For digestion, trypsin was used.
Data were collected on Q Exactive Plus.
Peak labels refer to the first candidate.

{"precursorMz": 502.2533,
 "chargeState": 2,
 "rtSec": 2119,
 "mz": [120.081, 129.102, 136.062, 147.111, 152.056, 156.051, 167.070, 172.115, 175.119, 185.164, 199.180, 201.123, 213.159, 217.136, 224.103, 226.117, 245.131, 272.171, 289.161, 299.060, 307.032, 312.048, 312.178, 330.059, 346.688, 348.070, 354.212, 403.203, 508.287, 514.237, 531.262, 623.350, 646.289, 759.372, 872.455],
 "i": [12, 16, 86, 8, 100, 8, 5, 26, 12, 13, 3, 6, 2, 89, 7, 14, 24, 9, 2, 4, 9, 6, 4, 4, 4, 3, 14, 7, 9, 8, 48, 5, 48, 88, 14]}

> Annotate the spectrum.
175.119 = y1+ +R, 289.161 = y2+ +N, 403.203 = y3+ +N, 531.262 = y4+ +Q, 646.289 = y5+ +D, 759.372 = y6+ +L, 872.455 = y7+ +L, 245.131 = b2+ +ML, 514.237 = y4-NH3+, 217.136 = a2+

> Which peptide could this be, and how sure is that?
MLLDQNNR
Confidence: very strong, 99%